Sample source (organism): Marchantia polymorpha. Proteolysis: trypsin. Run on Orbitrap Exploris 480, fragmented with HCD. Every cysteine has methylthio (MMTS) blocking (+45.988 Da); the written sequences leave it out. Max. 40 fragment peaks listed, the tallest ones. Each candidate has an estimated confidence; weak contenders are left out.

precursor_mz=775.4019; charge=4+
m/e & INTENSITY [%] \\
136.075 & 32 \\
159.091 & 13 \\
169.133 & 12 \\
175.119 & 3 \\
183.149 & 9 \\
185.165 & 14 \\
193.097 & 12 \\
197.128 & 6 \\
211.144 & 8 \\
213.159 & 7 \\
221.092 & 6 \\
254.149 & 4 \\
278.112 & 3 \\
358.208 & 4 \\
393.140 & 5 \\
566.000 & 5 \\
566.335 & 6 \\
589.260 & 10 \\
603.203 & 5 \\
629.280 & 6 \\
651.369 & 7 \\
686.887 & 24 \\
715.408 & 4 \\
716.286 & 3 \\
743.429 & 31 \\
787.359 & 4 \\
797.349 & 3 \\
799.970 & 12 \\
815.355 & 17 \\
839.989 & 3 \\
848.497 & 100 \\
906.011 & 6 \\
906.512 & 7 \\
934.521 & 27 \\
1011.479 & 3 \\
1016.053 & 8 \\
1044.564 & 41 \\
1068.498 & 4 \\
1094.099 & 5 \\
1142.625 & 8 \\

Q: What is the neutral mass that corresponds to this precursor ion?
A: 3097.578 Da [(m/z − 1.00728) × 4].

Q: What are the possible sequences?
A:
  VLWDDGEPVGYGDPLIAVRPSFPGIVSSR [0.99]

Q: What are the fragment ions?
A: 136.08 (imm Y) | 159.09 (imm W) | 169.13 (internal PV-CO) | 175.12 (y1+) | 183.15 (internal PL-CO) | 185.17 (a2+) | 193.10 (internal GY-CO) | 197.13 (internal PV) | 211.14 (internal PL) | 213.16 (b2+) | 221.09 (internal GY) | 254.15 (internal PVG) | 278.11 (internal GYG) | 358.21 (y7++) | 393.14 (internal GYGD) | 566.00 (y16+++) | 566.34 (y16+++ M+1) | 589.26 (internal PVGYGD) | 651.37 (y12++) | 686.89 (y13++) | 715.41 (y7+) | 743.43 (y14++) | 787.36 (a7+) | 797.35 (b7-H2O+) | 799.97 (y15++) | 815.36 (b7+) | 839.99 (y16-NH3++) | 848.50 (y16++) | 906.01 (y17++) | 906.51 (y17++ M+1) | 934.52 (y18++) | 1011.48 (b9+) | 1016.05 (y19++) | 1044.56 (y20++) | 1068.50 (b10+) | 1094.10 (y21++) | 1142.63 (y22++)

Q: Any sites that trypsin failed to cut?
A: Missed sites: 0.

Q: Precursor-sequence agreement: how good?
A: The computed m/z is 775.4041; the error is therefore -2.8 ppm.